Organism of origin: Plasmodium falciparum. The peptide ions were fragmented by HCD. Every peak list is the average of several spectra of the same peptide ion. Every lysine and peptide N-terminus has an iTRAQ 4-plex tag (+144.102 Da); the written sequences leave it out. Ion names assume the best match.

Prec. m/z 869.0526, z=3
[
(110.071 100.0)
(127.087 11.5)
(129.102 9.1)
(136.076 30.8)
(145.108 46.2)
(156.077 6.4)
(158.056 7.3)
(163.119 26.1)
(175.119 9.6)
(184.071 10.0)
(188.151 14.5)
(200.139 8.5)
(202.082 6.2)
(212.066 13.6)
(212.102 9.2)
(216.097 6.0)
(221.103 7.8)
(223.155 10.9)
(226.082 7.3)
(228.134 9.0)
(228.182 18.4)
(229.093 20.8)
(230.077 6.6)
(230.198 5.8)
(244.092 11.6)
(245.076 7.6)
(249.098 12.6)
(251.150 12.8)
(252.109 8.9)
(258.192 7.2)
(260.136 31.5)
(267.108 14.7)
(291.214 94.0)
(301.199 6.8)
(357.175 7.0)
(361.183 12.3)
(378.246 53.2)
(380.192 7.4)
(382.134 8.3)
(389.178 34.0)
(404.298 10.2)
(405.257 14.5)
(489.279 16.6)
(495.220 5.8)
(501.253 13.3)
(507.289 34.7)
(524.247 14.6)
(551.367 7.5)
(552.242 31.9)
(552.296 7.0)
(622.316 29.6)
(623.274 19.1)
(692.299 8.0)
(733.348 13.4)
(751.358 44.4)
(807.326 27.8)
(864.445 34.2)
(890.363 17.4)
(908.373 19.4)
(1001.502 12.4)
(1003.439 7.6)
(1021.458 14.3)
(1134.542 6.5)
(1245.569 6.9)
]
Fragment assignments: 291.214 -> y1 +K, 378.246 -> y2 +S, 507.289 -> y3 +E, 622.316 -> y4 +D, 751.358 -> y5 +E, 864.445 -> y6 +L, 1001.502 -> y7 +H, 501.253 -> y7^2+, 1245.569 -> y9 +DE, 260.136 -> b1 +D, 389.178 -> b2 +E, 552.242 -> b3 +Y, 623.274 -> b4 +A, 489.279 -> y3-18, 733.348 -> y5-18, 692.299 -> b5-98, 807.326 -> b6-98, 908.373 -> b7-98, 1021.458 -> b8-98, 1134.542 -> b9-98, 361.183 -> a2, 524.247 -> a3, 216.097 -> internal QD-28, 223.155 -> internal HL-28, 244.092 -> internal QD, 245.076 -> internal DE, 249.098 -> internal EH-18, 251.150 -> internal HL, 267.108 -> internal EH, 357.175 -> internal LQD, 380.192 -> internal EHL, 382.134 -> internal DEH, 495.220 -> internal DEHL, 110.071 -> imm. H, 136.076 -> imm. Y, 145.108 -> intact tag
Proposed sequence: DEYAS[Phospho]DTLLQDEHLEDESK (prob. 70%) or DEYASDT[Phospho]LLQDEHLEDESK (prob. 25%)
The doubt is over which residue is modified.